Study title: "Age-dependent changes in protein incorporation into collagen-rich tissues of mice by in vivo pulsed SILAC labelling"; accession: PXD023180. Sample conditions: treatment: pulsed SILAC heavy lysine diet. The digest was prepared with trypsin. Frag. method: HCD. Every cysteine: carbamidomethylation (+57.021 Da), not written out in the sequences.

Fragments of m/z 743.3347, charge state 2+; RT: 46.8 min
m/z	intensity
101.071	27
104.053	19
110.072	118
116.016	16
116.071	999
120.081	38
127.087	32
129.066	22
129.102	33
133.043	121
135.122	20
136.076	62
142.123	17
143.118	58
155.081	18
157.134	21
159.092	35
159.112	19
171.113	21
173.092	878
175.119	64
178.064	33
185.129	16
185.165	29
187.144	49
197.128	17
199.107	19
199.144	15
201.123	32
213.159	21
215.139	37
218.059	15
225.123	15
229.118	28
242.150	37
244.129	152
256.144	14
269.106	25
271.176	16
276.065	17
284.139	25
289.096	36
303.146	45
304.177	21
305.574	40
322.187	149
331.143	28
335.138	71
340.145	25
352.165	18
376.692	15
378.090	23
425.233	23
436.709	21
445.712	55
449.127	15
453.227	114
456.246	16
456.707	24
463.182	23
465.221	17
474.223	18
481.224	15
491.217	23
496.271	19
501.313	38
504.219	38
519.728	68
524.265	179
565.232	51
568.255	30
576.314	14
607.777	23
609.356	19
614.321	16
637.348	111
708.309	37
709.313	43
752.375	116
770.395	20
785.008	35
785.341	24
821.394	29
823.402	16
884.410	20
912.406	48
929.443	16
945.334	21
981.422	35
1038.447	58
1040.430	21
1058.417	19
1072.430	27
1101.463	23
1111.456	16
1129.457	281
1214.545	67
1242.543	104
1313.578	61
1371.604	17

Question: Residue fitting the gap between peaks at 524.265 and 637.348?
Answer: gap=113.083; residue=leucine or isoleucine (L/I); residue mass=113.084

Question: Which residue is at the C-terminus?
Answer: Proline, symbol P.

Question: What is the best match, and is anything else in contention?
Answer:
1) AIHMALDCCGIAGP, probability 99%

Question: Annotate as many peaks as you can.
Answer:
- 116.071: y1
- 173.092: y2
- 244.129: y3
- 185.129: b2
- 322.187: b3
- 453.227: b4
- 524.265: b5
- 637.348: b6
- 752.375: b7
- 376.692: b7 2+
- 912.406: b8
- 456.707: b8 2+
- 1072.430: b9
- 1129.457: b10
- 565.232: b10 2+
- 1242.543: b11
- 1313.578: b12
- 155.081: y2-H2O
- 304.177: b3-H2O
- 1111.456: b10-H2O
- 157.134: a2
- 425.233: a4
- 496.271: a5
- 609.356: a6
- 884.410: a8
- 1101.463: a10
- 1214.545: a11
- 101.071: int(AG-CO)
- 129.066: int(AG)
- 143.118: int(GI-CO)
- 171.113: int(GI)
- 201.123: int(LD-CO)
- 218.059: int(CG)
- 229.118: int(LD)
- 242.150: int(GIA)
- 269.106: int(HM)
- 276.065: int(DC)
- 331.143: int(CGI)
- 340.145: int(HMA)
- 378.090: int(CCG)
- 104.053: immonium M
- 110.072: immonium H
- 133.043: immonium C(cam)

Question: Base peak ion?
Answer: For m/z 116.071, the assignment is y1: the last residue (P), charge 1+.

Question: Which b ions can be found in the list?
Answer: b2, b3, b4, b5, b6, b7, b8, b9, b10, b11 and b12.

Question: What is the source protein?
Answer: CD9 antigen (Cd9, P40240), residues 143 to 156.